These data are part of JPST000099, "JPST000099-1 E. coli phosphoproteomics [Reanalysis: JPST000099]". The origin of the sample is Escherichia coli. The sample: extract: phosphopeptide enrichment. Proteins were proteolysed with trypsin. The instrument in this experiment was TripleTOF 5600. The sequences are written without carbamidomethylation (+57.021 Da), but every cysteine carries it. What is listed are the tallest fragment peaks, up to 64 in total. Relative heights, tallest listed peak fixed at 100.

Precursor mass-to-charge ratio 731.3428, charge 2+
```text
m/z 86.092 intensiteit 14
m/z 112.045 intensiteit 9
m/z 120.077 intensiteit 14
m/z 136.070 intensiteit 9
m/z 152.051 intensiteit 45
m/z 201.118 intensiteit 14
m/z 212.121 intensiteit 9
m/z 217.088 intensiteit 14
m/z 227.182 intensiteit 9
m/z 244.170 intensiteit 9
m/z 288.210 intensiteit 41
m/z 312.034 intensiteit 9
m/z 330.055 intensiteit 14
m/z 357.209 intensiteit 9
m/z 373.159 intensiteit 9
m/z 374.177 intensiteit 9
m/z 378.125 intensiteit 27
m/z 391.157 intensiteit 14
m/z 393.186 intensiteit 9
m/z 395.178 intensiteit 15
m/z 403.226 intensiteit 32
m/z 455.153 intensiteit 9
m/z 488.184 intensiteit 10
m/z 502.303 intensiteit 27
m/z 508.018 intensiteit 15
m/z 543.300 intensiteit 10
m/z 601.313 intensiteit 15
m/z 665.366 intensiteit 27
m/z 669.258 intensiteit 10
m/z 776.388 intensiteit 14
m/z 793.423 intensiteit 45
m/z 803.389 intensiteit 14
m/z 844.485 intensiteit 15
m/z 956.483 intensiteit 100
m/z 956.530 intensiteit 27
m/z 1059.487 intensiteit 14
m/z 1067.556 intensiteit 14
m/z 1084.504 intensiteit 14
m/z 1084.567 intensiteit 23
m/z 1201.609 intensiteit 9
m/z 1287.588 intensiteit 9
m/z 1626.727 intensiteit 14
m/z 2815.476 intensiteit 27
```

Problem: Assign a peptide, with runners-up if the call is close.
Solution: DDFQYQYVDIR (0.99)

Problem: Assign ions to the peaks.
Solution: {"956.483": "y7", "793.423": "y6", "403.226": "y3", "378.125": "b3", "502.303": "y4", "665.366": "y5", "776.388": "y6-NH3", "488.184": "b4-H2O", "669.258": "b5"}